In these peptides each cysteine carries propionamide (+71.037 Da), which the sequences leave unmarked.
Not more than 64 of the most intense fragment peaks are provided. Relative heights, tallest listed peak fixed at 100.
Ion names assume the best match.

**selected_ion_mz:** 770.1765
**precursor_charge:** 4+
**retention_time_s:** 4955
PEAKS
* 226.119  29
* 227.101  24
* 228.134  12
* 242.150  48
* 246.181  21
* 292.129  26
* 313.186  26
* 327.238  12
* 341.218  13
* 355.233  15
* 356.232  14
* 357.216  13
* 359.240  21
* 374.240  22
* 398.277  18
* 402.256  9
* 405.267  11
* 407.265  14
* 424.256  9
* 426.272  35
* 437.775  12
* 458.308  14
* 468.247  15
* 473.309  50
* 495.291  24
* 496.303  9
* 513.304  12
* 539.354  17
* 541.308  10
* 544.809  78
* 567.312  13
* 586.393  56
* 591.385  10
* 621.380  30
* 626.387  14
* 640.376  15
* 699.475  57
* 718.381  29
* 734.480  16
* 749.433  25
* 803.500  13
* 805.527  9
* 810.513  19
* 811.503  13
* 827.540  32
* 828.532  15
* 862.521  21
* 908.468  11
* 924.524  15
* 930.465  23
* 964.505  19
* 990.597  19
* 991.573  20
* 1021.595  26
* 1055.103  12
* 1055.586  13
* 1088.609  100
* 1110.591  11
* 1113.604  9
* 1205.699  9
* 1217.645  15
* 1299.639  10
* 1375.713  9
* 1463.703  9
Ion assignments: y2 246.18; y3 374.24; y4 473.31; y5 586.39; y6 699.48; y7 827.54; y8 990.60; y20++ 1113.60; b3 242.15; b4 355.23; b5 426.27; b6 539.35; b7 626.39; y3-H2O 356.23; y3-NH3 357.22; y7-NH3 810.51; y22-H2O++ 1217.65; a4 327.24; a5 398.28; internal-GALA 313.19; internal-LVQ 341.22
Likeliest peptide: LGALALSPEGSTSLEKALEGYYQLLVQVK
Match confidence: 90%
Monoisotopic mass: 3076.6696 Da
Precursor error: +2.4 ppm
Species: Bos taurus
Residues the ladder does not order: L1-A3, P8-E9, G10-Y21, V28-K29
Likely interfering peptide: GVPQIEVTFDIDANGIVHVSAK/3 at m/z 770.41, with b5 495.29; y5 541.31; y6 640.38; y9 924.52; y11 1110.59

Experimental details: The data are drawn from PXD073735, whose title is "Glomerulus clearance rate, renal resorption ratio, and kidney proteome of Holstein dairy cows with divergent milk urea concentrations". Derived from Bos taurus. Conditions of this sample: strain: German Holstein; material: kidney cortex and medulla; medium: total mixed ration, 15% crude protein. The digest was prepared with trypsin. Source instrument: Q Exactive HF.